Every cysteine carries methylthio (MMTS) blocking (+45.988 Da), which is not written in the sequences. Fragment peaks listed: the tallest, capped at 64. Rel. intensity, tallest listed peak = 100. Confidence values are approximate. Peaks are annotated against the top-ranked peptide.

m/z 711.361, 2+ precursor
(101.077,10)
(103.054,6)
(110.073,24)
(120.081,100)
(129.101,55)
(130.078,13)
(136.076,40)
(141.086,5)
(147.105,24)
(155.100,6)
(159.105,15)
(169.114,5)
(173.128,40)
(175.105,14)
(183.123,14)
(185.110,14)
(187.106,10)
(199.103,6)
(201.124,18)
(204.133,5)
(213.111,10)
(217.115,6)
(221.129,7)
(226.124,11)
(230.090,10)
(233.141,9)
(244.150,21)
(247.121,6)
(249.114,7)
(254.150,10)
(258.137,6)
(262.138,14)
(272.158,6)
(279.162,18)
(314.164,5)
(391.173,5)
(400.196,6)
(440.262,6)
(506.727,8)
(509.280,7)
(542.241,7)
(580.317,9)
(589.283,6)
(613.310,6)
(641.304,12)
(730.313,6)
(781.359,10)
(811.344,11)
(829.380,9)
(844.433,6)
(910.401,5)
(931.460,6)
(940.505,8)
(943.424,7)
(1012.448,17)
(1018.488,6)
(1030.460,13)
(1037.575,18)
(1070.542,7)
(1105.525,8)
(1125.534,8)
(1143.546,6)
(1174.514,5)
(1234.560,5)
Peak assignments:
400.20 b3
730.31 b6
829.38 b7
943.42 b8
1030.46 b9
1143.55 b10
1012.45 b9-H2O
506.73 b9-H2O 2+
1125.53 b10-H2O
110.07 Imm-H
120.08 Imm-F
136.08 Imm-Y
Candidates:
- VYHNESVNSLFI (prob. 0.90)
PTMs: none
Elemental formula: C65H96N16O20
Monoisotopic mass: 1420.6987 Da
Intensity explained: 30%
Bonds covered: 6 of 11
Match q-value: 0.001
Stretches of unproven order: V1-H3, N4-S6, F11-I12

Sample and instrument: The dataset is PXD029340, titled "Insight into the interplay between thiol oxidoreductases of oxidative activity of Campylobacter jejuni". Taxon: Campylobacter jejuni subsp. jejuni 81116. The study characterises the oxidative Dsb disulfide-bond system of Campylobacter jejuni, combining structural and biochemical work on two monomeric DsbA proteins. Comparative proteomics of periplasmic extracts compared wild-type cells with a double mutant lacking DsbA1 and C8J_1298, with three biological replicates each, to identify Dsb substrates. Conditions of this sample: strain: 81116; genome: CP000814; material: cells; extract: periplasmic proteins (osmotic shock, TCA precipitation); medium: BHI with 5% fetal bovine serum; time: 16-18 h; setting: microaerobic, 37 °C. Protease: trypsin. Which instrument? Q Exactive.